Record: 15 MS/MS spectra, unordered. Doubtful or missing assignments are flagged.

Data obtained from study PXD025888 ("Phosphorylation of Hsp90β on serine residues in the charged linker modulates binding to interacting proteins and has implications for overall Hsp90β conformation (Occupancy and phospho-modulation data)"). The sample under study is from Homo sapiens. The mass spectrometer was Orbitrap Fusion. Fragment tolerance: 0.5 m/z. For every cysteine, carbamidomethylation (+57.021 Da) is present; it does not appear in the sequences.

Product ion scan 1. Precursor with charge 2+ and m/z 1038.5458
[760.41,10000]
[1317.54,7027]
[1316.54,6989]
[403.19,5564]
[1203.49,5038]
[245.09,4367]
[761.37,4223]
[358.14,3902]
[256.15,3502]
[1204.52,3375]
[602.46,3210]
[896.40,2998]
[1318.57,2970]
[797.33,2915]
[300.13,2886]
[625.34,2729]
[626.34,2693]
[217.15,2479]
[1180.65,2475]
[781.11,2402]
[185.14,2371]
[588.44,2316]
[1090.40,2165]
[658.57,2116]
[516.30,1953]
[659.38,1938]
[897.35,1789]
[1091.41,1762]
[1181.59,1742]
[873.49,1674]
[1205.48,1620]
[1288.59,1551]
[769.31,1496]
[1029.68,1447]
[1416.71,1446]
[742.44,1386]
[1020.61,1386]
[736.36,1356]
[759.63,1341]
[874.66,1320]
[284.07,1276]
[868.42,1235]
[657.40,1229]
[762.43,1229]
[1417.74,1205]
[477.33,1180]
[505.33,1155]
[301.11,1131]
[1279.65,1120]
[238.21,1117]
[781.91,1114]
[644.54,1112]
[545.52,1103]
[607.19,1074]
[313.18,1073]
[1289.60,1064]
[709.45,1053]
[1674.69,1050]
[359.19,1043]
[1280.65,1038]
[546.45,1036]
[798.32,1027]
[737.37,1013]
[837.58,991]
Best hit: GPSSEAMHVGHLIPFIFTK(+8.01)
How sure: 99%
Assigned peaks: 238.21 -> y2-H2O; 256.15 -> y2; 403.19 -> y3; 477.33 -> b10 2+; 516.30 -> y4; 602.46 -> b12 2+; 742.44 -> y6-H2O; 760.41 -> y6; 761.37 -> y6 iso1; 769.31 -> a8; 797.33 -> b8; 798.32 -> b8 iso1; 837.58 -> b16 2+; 873.49 -> y7; 896.40 -> b9; 897.35 -> b9 iso1; 1029.68 -> precursor-H2O 2+; 1090.40 -> b11; 1091.41 -> b11 iso1; 1180.65 -> y10; 1181.59 -> y10 iso1; 1203.49 -> b12; 1204.52 -> b12 iso1; 1279.65 -> y11; 1280.65 -> y11 iso1; 1288.59 -> a13; 1316.54 -> b13; 1317.54 -> b13 iso1; 1416.71 -> y12; 1417.74 -> y12 iso1

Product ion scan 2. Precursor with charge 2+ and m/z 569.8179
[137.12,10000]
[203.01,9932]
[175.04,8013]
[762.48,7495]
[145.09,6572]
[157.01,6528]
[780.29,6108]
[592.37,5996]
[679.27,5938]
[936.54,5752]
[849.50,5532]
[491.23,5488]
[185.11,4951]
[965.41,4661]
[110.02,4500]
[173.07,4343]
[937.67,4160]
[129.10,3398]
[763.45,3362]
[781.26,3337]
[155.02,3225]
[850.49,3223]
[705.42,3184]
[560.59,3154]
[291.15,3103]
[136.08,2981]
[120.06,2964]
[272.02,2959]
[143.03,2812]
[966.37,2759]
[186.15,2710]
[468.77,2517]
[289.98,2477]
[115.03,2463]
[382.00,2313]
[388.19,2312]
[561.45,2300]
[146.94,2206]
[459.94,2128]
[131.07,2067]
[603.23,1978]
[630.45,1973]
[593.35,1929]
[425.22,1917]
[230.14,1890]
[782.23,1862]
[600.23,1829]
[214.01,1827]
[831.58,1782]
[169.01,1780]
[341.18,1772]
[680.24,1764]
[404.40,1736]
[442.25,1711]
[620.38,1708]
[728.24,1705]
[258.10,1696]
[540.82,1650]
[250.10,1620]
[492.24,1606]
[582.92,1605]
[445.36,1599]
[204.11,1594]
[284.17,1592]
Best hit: SDSSGLTSLK(+8.01)K(+8.01)
How sure: 99%
Assigned peaks: 155.02 -> y1; 175.04 -> a2; 203.01 -> b2; 272.02 -> b3-H2O; 289.98 -> b3; 291.15 -> y2; 382.00 -> y7 2+; 404.40 -> y3; 425.22 -> y8 2+; 468.77 -> y9 2+; 491.23 -> y4; 492.24 -> y4 iso1; 560.59 -> precursor-H2O 2+; 592.37 -> y5; 593.35 -> y5 iso1; 705.42 -> y6; 762.48 -> y7; 763.45 -> y7 iso1; 849.50 -> y8; 850.49 -> y8 iso1; 936.54 -> y9; 937.67 -> y9 iso1

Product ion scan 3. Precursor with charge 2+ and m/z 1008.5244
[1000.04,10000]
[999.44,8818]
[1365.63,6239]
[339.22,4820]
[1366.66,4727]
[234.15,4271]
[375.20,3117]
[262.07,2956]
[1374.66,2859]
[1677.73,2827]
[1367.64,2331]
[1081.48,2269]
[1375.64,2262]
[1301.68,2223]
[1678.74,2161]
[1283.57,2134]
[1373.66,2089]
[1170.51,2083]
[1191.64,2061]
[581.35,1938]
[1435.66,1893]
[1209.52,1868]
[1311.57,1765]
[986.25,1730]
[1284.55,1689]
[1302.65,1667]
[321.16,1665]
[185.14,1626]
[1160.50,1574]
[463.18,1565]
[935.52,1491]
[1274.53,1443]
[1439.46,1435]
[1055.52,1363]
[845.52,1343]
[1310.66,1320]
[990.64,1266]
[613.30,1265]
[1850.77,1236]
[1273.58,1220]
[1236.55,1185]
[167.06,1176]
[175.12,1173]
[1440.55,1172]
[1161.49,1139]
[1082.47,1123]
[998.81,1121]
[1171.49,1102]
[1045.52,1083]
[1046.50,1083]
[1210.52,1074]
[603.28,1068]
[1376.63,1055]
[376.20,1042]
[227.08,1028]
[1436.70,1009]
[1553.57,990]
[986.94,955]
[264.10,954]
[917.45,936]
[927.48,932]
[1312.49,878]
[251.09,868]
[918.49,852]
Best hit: not identified

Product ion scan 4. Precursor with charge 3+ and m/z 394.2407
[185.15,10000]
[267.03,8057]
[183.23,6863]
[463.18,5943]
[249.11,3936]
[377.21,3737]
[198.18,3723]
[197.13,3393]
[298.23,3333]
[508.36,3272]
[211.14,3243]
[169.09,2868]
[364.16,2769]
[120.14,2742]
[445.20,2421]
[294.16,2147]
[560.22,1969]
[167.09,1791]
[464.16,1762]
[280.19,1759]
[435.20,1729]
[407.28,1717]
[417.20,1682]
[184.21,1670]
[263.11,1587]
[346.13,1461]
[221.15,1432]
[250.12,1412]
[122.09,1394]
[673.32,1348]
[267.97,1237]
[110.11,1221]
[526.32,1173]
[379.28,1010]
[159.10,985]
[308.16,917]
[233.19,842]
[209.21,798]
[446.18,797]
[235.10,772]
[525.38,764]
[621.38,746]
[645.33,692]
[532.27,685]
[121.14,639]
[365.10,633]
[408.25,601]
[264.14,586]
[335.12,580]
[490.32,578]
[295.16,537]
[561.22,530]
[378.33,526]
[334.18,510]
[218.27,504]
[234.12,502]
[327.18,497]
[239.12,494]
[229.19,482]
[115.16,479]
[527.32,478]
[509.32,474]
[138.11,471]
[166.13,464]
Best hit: EHPVPLLPIR(+10.01)
How sure: 99%
Assigned peaks: 110.11 -> immonium H; 167.09 -> y1-H2O; 185.15 -> y1; 198.18 -> y3 2+; 239.12 -> a2; 249.11 -> b2-H2O; 267.03 -> b2; 280.19 -> y2-H2O; 298.23 -> y2; 346.13 -> b3-H2O; 364.16 -> b3; 365.10 -> b3 iso1; 377.21 -> y3-H2O; 435.20 -> a4; 445.20 -> b4-H2O; 446.18 -> b4-H2O iso1; 463.18 -> b4; 464.16 -> b4 iso1; 508.36 -> y4; 509.32 -> y4 iso1; 526.32 -> y9 2+; 560.22 -> b5; 561.22 -> b5 iso1; 621.38 -> y5; 673.32 -> b6

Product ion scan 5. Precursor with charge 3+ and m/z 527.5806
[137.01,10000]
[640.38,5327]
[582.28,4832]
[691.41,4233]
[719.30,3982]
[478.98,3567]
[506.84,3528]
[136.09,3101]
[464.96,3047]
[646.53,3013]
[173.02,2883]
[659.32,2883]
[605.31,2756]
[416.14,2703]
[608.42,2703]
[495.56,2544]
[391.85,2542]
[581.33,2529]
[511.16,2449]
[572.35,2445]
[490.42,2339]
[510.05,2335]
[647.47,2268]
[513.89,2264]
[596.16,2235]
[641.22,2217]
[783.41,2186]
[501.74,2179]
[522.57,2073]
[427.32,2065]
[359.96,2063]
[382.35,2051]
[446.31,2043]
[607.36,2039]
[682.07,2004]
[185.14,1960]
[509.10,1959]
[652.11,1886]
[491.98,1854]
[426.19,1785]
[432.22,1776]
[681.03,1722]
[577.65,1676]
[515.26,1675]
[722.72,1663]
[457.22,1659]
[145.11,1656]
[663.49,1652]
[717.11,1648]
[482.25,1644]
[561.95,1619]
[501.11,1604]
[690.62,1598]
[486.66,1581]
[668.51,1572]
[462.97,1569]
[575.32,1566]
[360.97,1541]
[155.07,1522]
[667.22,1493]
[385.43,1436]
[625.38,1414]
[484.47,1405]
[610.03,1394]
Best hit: K(+8.01)TANDM(+15.99)IHAENM(+15.99)R(+10.01)
How sure: 99%
Assigned peaks: 185.14 -> y1; 446.31 -> y3; 522.57 -> y8 2+; 575.32 -> y4; 625.38 -> b11 2+; 646.53 -> y5; 722.72 -> y12 2+; 783.41 -> y6

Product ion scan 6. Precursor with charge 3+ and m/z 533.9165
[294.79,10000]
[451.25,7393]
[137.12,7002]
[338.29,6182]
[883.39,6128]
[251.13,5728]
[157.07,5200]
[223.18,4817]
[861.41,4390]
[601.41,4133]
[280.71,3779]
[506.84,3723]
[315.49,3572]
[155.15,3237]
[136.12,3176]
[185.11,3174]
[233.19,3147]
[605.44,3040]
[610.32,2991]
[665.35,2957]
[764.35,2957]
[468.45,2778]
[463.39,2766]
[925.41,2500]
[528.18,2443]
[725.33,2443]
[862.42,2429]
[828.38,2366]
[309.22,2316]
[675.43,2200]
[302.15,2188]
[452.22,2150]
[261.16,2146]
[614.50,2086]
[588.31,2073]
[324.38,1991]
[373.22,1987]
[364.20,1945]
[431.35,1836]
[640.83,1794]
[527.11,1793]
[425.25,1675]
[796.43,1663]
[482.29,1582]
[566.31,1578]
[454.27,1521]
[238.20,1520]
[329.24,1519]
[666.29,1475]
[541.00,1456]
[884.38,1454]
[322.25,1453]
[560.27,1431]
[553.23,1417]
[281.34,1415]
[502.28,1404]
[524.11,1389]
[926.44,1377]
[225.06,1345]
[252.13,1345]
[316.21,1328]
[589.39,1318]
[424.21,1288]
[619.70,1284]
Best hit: HLAEHSPYYEAM(+15.99)K(+8.01)
How sure: 99%
Assigned peaks: 136.12 -> immonium Y; 137.12 -> y1-H2O; 155.15 -> y1; 223.18 -> a2; 233.19 -> b2-H2O; 251.13 -> b2; 294.79 -> b5 2+; 302.15 -> y2; 322.25 -> b3; 329.24 -> b6-H2O 2+; 338.29 -> b6 2+; 373.22 -> y3; 451.25 -> b4; 452.22 -> b4 iso1; 463.39 -> y7 2+; 468.45 -> b8 2+; 502.28 -> y4; 506.84 -> y8 2+; 528.18 -> precursor-H2O 3+; 541.00 -> b9-H2O 2+; 560.27 -> a5; 588.31 -> b5; 605.44 -> b10-H2O 2+; 614.50 -> b10 2+; 640.83 -> b11-H2O 2+; 665.35 -> y5; 666.29 -> y5 iso1; 675.43 -> y11 2+ or b6; 828.38 -> y6; 925.41 -> y7; 926.44 -> y7 iso1

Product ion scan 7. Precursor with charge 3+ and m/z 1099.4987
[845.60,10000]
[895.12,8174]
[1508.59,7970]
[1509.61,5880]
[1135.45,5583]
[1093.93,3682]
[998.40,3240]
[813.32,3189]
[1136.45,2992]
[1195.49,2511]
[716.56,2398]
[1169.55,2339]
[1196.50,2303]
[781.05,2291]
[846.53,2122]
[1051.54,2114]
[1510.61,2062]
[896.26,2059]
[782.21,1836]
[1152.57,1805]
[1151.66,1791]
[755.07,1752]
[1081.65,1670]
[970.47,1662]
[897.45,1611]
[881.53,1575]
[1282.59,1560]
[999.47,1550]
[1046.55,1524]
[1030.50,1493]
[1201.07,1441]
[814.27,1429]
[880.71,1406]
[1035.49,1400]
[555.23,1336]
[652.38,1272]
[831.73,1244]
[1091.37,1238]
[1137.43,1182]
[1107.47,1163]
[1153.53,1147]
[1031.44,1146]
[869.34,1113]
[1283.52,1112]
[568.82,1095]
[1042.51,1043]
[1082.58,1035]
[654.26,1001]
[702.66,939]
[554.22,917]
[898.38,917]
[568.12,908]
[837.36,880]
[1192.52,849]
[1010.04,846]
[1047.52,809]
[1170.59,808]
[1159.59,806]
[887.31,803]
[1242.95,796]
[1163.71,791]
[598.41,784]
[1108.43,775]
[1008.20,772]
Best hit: unknown

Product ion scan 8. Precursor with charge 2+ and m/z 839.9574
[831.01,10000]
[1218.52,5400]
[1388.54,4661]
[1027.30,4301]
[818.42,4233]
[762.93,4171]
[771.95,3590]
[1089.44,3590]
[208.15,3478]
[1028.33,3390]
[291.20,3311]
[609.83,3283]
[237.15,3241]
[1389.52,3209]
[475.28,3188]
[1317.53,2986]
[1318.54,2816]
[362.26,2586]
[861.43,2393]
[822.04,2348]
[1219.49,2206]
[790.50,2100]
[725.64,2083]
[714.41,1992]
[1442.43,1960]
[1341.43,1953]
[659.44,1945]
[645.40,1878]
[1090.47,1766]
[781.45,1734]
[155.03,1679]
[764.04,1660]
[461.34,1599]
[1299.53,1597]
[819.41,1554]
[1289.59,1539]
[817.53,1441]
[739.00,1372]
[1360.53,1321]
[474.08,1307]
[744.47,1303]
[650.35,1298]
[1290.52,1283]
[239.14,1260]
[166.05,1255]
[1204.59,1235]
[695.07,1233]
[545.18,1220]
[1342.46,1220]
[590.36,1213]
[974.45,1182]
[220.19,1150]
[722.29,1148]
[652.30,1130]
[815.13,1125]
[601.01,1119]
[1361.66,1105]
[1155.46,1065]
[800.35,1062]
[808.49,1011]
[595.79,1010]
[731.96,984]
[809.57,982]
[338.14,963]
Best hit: R(+10.01)K(+8.01)GDEVDGVDEVAK(+8.01)K(+8.01)
How sure: 99%
Assigned peaks: 155.03 -> y1; 291.20 -> y2; 362.26 -> y3; 461.34 -> y4; 475.28 -> b4; 545.18 -> b10 2+; 590.36 -> y5; 609.83 -> b11 2+; 659.44 -> b12 2+; 762.93 -> b14 2+; 800.35 -> b7-H2O; 818.42 -> b7; 819.41 -> b7 iso1; 831.01 -> precursor-H2O 2+; 861.43 -> y8; 974.45 -> b9; 1089.44 -> b10; 1090.47 -> b10 iso1; 1204.59 -> y11; 1218.52 -> b11; 1219.49 -> b11 iso1; 1289.59 -> a12; 1299.53 -> b12-H2O; 1317.53 -> b12; 1318.54 -> b12 iso1; 1388.54 -> b13; 1389.52 -> b13 iso1

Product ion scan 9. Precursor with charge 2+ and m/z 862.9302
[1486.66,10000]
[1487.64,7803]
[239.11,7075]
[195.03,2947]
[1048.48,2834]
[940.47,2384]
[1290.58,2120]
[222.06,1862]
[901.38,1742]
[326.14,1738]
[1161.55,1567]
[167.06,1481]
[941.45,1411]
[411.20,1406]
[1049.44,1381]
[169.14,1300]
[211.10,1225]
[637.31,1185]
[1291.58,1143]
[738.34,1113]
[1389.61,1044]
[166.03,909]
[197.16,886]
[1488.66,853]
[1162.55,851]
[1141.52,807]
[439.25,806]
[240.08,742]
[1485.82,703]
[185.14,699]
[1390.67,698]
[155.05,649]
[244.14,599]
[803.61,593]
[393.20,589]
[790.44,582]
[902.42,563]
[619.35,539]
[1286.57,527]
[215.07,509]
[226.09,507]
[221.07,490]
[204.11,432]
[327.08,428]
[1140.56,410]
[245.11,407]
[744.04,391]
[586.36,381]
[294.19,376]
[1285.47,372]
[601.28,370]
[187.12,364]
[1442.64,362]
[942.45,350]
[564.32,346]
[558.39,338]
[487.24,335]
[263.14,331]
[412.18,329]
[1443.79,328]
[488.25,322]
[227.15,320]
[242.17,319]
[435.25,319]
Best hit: THPVEIFYTPEPER(+10.01)
How sure: 99%
Assigned peaks: 167.06 -> y1-H2O; 185.14 -> y1; 211.10 -> a2; 221.07 -> b2-H2O; 222.06 -> b2-NH3; 239.11 -> b2; 393.20 -> y3-H2O; 411.20 -> y3; 412.18 -> y3 iso1; 435.25 -> b4; 564.32 -> b5; 619.35 -> y5-H2O; 637.31 -> y5; 738.34 -> y6; 744.04 -> y12 2+; 901.38 -> y7; 902.42 -> y7 iso1; 1048.48 -> y8; 1049.44 -> y8 iso1; 1161.55 -> y9; 1162.55 -> y9 iso1; 1286.57 -> a11; 1290.58 -> y10; 1291.58 -> y10 iso1; 1389.61 -> y11; 1390.67 -> y11 iso1; 1486.66 -> y12; 1487.64 -> y12 iso1

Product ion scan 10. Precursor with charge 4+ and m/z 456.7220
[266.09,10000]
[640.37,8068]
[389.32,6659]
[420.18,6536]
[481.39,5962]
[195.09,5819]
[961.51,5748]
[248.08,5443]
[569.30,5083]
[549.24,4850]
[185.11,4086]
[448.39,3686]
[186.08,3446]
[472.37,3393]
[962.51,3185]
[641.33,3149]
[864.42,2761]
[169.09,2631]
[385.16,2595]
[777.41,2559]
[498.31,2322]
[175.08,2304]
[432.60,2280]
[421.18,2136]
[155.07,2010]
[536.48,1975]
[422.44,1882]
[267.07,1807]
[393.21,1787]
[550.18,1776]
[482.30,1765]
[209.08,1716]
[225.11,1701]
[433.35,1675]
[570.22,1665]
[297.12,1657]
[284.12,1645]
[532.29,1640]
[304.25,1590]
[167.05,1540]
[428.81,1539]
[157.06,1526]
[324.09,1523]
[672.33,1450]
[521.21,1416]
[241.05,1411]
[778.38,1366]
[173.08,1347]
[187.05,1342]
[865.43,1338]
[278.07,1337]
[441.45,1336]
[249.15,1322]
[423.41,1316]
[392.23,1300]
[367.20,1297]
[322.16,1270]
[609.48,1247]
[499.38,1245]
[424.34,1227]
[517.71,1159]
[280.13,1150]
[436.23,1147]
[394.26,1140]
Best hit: HGAPGEEGQPSHAALAER(+10.01)
How sure: 99%
Assigned peaks: 167.05 -> a2 or y1-H2O; 185.11 -> y1; 195.09 -> b2; 248.08 -> b3-H2O; 266.09 -> b3; 297.12 -> y2-NH3; 367.20 -> y3-H2O; 385.16 -> y3; 389.32 -> y7 2+; 392.23 -> a5; 420.18 -> b5; 421.18 -> b5 iso1; 481.39 -> y9 2+; 498.31 -> y4; 521.21 -> a6; 549.24 -> b6; 550.18 -> b6 iso1; 569.30 -> y5; 570.22 -> y5 iso1; 640.37 -> y6; 641.33 -> y6 iso1; 777.41 -> y7; 778.38 -> y7 iso1; 864.42 -> y8; 865.43 -> y8 iso1; 961.51 -> y9; 962.51 -> y9 iso1

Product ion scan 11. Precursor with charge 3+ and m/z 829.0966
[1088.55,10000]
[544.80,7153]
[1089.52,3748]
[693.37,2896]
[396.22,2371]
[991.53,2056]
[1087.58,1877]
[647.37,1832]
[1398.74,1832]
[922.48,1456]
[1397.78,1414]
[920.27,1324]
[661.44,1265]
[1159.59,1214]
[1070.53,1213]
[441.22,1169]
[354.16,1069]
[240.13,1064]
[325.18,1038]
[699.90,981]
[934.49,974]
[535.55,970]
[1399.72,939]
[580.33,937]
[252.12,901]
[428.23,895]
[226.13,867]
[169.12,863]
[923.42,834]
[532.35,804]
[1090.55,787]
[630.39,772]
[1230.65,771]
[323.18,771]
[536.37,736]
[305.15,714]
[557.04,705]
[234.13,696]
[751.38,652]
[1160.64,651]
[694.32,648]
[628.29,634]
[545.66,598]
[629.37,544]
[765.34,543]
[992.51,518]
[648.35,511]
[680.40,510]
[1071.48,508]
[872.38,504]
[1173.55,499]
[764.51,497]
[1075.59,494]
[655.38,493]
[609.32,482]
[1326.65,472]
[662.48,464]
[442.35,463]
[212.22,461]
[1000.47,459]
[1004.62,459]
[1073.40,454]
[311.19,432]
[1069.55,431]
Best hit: DK(+8.01)APVQPQQSPAAAPGGTDEK(+8.01)PSGK(+8.01)
How sure: 99%
Assigned peaks: 212.22 -> y2; 234.13 -> b2-H2O; 252.12 -> b2; 305.15 -> b3-H2O; 323.18 -> b3; 396.22 -> y4; 532.35 -> y5; 580.33 -> y12 2+; 628.29 -> b12 2+; 630.39 -> b6-NH3; 647.37 -> b6; 648.35 -> b6 iso1; 661.44 -> y6; 662.48 -> y6 iso1; 872.38 -> b8; 920.27 -> y19 2+; 934.49 -> y9; 991.53 -> y10; 992.51 -> y10 iso1; 1000.47 -> b9; 1069.55 -> b10-H2O; 1070.53 -> b10-NH3 or y11-H2O; 1087.58 -> b10; 1088.55 -> y11; 1089.52 -> y11 iso1; 1159.59 -> y12; 1160.64 -> y12 iso1; 1230.65 -> y13; 1326.65 -> b13; 1397.78 -> b14; 1398.74 -> y15; 1399.72 -> y15 iso1

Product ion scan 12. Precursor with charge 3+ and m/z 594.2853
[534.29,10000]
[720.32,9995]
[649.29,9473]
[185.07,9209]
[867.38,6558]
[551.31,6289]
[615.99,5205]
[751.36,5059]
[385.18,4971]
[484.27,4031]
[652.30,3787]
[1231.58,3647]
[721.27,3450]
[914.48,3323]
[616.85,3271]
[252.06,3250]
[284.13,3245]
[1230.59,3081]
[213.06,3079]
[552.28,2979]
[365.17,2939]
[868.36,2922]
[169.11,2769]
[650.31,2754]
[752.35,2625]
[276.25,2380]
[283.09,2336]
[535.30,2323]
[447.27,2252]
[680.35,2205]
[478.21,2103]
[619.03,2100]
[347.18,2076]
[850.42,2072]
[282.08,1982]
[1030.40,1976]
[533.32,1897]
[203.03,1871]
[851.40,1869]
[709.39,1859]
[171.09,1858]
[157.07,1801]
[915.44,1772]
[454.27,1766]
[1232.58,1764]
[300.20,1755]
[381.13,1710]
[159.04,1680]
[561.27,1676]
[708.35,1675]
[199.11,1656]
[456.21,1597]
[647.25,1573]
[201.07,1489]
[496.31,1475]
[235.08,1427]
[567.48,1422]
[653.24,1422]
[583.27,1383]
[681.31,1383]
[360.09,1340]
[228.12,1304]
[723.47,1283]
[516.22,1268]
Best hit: APVPTGEVYFADSFDR(+10.01)
How sure: 99%
Assigned peaks: 169.11 -> b2; 185.07 -> y1; 283.09 -> y2-NH3; 300.20 -> y2; 347.18 -> b4-H2O; 365.17 -> b4; 447.27 -> y3; 516.22 -> y4-H2O or y8 2+; 534.29 -> y4; 535.30 -> y4 iso1; 649.29 -> y5; 650.31 -> y5 iso1; 652.30 -> b7; 653.24 -> b7 iso1; 720.32 -> y6; 721.27 -> y6 iso1; 751.36 -> b8; 752.35 -> b8 iso1; 867.38 -> y7; 868.36 -> y7 iso1; 914.48 -> b9; 915.44 -> b9 iso1; 1030.40 -> y8

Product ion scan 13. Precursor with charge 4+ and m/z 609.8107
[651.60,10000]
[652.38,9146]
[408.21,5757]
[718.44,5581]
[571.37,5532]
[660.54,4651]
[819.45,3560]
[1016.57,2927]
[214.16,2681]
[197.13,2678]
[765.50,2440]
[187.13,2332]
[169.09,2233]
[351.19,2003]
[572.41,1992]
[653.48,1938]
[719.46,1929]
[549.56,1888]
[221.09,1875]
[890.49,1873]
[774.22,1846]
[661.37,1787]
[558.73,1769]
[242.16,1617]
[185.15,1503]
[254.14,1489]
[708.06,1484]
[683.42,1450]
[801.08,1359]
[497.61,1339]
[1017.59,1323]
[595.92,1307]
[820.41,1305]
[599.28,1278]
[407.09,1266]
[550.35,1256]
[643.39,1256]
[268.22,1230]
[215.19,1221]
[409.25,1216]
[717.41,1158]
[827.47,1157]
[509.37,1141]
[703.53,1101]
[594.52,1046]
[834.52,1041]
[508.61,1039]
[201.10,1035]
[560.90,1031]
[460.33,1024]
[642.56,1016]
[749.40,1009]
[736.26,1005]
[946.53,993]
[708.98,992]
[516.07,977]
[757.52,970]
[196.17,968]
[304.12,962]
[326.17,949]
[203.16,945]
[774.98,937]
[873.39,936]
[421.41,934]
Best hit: QLTLQHHMGSADLNATFYGPVK(+8.01)
How sure: 99%
Assigned peaks: 214.16 -> a2; 242.16 -> b2; 254.14 -> y2; 326.17 -> b3-NH3; 351.19 -> y3; 408.21 -> y4; 409.25 -> y4 iso1; 571.37 -> y5; 572.41 -> y5 iso1; 660.54 -> b12 2+; 718.44 -> y6; 719.46 -> y6 iso1; 819.45 -> y7; 820.41 -> y7 iso1; 890.49 -> y8

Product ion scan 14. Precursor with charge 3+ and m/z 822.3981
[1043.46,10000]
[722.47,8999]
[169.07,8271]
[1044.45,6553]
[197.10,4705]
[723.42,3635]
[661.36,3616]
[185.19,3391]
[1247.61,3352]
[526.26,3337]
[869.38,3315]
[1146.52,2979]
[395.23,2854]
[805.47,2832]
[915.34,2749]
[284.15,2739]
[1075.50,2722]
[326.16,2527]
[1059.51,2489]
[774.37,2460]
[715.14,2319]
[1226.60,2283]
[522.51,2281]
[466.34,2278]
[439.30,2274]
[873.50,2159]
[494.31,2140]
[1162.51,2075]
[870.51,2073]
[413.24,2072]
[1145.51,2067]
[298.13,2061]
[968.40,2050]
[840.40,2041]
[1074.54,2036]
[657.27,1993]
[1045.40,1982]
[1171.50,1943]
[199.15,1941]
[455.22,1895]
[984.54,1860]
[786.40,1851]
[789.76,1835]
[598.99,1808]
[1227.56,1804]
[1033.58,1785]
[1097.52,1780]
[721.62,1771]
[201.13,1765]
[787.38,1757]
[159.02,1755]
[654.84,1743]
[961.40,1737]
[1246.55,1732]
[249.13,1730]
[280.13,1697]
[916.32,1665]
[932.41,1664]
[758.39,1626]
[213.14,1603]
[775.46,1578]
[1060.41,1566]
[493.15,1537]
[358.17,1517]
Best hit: VWAHYEEQPVEEVM(+15.99)PVLEEK(+8.01)
How sure: 99%
Assigned peaks: 159.02 -> immonium W; 284.15 -> y2; 413.24 -> y3; 494.31 -> b4; 522.51 -> b8 2+; 526.26 -> y4; 657.27 -> b5; 722.47 -> y6; 723.42 -> y6 iso1; 758.39 -> a6; 786.40 -> b6; 840.40 -> y14 2+; 869.38 -> y7; 870.51 -> y7 iso1; 915.34 -> b7; 916.32 -> b7 iso1; 961.40 -> b16-H2O 2+; 968.40 -> y8; 1043.46 -> b8; 1044.45 -> b8 iso1; 1097.52 -> y9; 1226.60 -> y10; 1227.56 -> y10 iso1

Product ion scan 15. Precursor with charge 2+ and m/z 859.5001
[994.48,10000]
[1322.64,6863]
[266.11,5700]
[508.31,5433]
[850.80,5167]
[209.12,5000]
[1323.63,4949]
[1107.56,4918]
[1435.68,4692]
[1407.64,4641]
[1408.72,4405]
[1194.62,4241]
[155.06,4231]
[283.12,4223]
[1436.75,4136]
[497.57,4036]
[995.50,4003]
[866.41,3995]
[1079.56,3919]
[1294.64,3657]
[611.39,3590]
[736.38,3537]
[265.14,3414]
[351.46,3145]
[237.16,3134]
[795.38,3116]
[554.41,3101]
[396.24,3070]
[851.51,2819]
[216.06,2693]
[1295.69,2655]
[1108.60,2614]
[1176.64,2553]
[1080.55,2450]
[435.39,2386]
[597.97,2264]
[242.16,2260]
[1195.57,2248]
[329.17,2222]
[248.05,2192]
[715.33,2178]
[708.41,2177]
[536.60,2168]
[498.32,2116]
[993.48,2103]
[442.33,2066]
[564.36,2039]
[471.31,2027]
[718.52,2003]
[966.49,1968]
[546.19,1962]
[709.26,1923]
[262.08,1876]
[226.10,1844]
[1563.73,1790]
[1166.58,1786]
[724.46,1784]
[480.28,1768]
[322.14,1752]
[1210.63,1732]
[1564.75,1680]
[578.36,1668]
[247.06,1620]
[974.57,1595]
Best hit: IR(+10.01)IDSLSAQLSQLQK(+8.01)
How sure: 99%
Assigned peaks: 155.06 -> y1; 262.08 -> b2-H2O; 265.14 -> y2-H2O; 266.11 -> y2-NH3; 283.12 -> y2; 396.24 -> y3; 480.28 -> a4; 508.31 -> b4; 554.41 -> b10 2+; 578.36 -> b5-NH3; 597.97 -> b11 2+; 611.39 -> y5; 708.41 -> b6; 718.52 -> b13 2+; 724.46 -> y6; 795.38 -> b7; 850.80 -> precursor-H2O 2+; 866.41 -> b8; 966.49 -> a9; 993.48 -> y9-NH3; 994.48 -> b9; 995.50 -> b9 iso1; 1107.56 -> b10; 1108.60 -> b10 iso1; 1166.58 -> a11; 1176.64 -> b11-H2O; 1194.62 -> b11; 1195.57 -> b11 iso1; 1210.63 -> y11; 1322.64 -> b12; 1323.63 -> b12 iso1; 1435.68 -> b13; 1436.75 -> b13 iso1; 1563.73 -> b14; 1564.75 -> b14 iso1